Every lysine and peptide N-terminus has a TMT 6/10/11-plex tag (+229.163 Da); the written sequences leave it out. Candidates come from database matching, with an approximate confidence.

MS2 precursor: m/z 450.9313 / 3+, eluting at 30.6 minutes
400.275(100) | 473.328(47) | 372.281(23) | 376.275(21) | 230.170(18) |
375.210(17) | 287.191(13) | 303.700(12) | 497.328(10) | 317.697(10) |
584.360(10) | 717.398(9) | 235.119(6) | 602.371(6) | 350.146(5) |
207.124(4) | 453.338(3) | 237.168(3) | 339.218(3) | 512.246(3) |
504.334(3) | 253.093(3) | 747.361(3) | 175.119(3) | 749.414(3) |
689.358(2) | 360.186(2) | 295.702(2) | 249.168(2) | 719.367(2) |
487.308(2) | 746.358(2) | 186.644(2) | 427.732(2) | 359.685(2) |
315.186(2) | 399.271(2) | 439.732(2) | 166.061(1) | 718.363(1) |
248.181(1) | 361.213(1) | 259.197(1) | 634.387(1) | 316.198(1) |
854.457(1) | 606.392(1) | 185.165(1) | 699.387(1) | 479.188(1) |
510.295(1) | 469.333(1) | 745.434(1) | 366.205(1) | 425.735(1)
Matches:
1. GIPHDEPK [very high]
PTMs: only the fixed ones; Mass error: +0.9 ppm; Intensity explained: 83%; Cleavages seen: 7 of 7; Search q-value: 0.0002; Taxon: Drosophila melanogaster; Measured neutral mass: 1349.772 Da
Interpreted peaks:
- 207.124: int PH-CO
- 230.170: tag ion
- 235.119: int PH
- 237.168: y2++
- 253.093: int HD
- 259.197: a1+
- 287.191: b1+
- 317.697: b4++
- 350.146: int PHD
- 366.205: b5-H2O++
- 372.281: a2+
- 375.210: b5++
- 376.275: y1+
- 400.275: b2+
- 427.732: y5++
- 439.732: b6++
- 469.333: a3+
- 473.328: y2+
- 479.188: int PHDE
- 497.328: b3+
- 584.360: y3-H2O+
- 602.371: y3+
- 606.392: a4+
- 634.387: b4+
- 699.387: y4-H2O+
- 717.398: y4+
- 749.414: b5+
- 854.457: y5+

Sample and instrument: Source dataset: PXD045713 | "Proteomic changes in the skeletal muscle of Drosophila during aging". Sampled organism(s): Drosophila melanogaster. Sample details: run type: fraction series; strain: w1118; material: thorax (skeletal muscle), male; mixed conditions: age 1 week and 8 weeks; fraction: 10. The proteins underwent trypsin digestion. Precursors were fragmented using HCD; instrument: Orbitrap Fusion.